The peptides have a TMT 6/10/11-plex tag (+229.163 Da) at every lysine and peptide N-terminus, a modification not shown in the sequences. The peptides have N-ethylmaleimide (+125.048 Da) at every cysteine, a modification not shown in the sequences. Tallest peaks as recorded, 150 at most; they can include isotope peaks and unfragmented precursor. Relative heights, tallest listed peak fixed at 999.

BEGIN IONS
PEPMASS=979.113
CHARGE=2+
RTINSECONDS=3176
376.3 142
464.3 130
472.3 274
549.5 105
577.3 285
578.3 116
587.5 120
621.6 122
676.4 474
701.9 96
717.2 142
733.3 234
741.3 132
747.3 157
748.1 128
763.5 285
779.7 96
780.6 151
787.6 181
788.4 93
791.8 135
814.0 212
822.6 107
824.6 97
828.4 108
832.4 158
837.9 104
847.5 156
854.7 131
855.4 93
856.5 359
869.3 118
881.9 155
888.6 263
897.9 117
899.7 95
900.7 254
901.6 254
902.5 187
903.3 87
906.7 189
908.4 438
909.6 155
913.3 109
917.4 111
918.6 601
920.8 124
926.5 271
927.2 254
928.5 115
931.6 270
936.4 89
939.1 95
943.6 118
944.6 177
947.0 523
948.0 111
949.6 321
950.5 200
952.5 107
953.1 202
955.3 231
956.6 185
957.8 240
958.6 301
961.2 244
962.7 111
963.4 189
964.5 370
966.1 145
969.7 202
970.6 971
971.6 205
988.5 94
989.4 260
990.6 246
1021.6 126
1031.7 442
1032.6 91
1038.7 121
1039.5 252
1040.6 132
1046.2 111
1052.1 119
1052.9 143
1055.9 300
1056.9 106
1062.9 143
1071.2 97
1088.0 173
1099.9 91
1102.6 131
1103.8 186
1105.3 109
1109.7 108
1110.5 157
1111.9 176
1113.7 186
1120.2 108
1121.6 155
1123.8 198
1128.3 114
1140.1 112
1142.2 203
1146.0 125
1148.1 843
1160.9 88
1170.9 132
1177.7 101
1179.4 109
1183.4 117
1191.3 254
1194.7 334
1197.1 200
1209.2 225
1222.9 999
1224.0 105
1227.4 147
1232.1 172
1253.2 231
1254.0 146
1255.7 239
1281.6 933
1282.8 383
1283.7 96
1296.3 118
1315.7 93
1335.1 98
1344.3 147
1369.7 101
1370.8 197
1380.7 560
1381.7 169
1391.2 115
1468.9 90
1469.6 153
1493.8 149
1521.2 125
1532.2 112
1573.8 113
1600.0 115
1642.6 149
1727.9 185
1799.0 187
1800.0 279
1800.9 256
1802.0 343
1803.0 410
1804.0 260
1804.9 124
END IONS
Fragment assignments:
376.3,y1 +K
847.5,y3 +NK
918.6,y4 +A
1031.7,y5 +I
1194.7,y6 +Y
1281.6,y7 +S
1380.7,y8 +V
464.3,b2 +SF
577.3,b3 +L
676.4,b4 +V
763.5,b5 +S
926.5,b6 +Y
1039.5,b7 +I
1110.5,b8 +A
901.6,y4-NH3
1177.7,y6-NH3
908.4,b6-H2O
1021.6,b7-H2O
970.6,precursor-H2O++
578.3,b3 M+1
902.5,y4-NH3 M+1
909.6,b6-H2O M+1
1032.6,y5 M+1
1040.6,b7 M+1
1282.8,y7 M+1
1381.7,y8 M+1
Candidate: SFLVSYIANKK, 0.99
Modifications: only the fixed ones | Formula: C84[13C]12H156N17[15N]3O22 | Calculated mass: 1956.2017 Da | Matched intensity: 27% | Cleavages seen: 8 of 10 | From protein: Glutamine--tRNA ligase (Qars1, Q8BML9) | Taxon: Mus musculus | Precursor neutral mass: 1956.211 Da

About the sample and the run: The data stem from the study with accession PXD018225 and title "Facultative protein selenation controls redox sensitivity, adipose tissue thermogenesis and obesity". Biological source: Mus musculus. Protease for the digest: trypsin. Fragmentation by CID; spectra measured on LTQ Orbitrap Velos. Fragment tolerance: 0.5 m/z.